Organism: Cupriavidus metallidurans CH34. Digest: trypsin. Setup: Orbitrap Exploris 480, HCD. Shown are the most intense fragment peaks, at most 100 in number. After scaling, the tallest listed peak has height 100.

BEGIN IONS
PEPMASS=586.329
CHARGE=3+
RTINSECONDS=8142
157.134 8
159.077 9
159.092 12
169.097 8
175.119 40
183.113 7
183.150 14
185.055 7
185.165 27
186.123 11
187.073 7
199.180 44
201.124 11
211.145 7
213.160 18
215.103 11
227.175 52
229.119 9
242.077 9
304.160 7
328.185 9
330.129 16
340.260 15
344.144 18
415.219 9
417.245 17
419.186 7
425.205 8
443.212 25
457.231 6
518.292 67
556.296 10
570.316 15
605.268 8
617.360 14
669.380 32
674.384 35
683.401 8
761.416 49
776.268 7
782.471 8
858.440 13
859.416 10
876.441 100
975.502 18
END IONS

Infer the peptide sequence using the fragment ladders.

Taking the precursor at m/z 586.329 with its charge of 3+, we get a neutral mass of 1755.965 Da.

Starting from water plus a proton (19.018), the y series reads from the C-terminus:
y1 175.119: +156.101 = R
y2 304.160: +129.041 = E
y3 417.245: +113.085 = L/I
y4 518.292: +101.047 = T
y5 617.360: +99.068 = V
y6 674.384: +57.024 = G
y7 761.416: +87.032 = S
y8 876.441: +115.025 = D
y9 975.502: +99.061 = V
What is left from the last y ion to MH+: 781.47 = residues left unassigned

Here is the b series, read from the N-terminus and starting from a proton (1.007):
b2 227.175: +226.168 = possibly L/I + L/I
b3 340.260: +113.085 = L/I
b? 669.380: +329.120 = residues left unassigned
b? 782.471: +113.091 = L/I

The steps fix (226.168 Da)L(329.120 Da)LVDSGVTLER, where a mass stands for residues that they leave open. I and L are not distinguished.

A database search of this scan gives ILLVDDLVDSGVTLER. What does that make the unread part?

IL accounts for the 226.168 gap (calc. 226.168).
VDD accounts for the 329.120 gap (calc. 329.122).
The peptide's calculated mass is 1755.962 Da.

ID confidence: 99%
Identified fragments: 175.12 is y1, 304.16 is y2, 417.25 is y3, 518.29 is y4, 617.36 is y5, 674.38 is y6, 761.42 is y7, 876.44 is y8, 975.50 is y9, 227.18 is b2, 340.26 is b3, 669.38 is b6, 782.47 is b7, 858.44 is y8-H2O, 859.42 is y8-NH3, 199.18 is a2, 183.11 is VT-H2O internal, 185.17 is LV-CO internal, 201.12 is VT internal, 213.16 is LV internal, 215.10 is VD internal, 229.12 is DL internal, 328.19 is LVD internal, 330.13 is VDD internal, 344.14 is DDL internal, 415.22 is LVDS internal, 443.21 is LVDD internal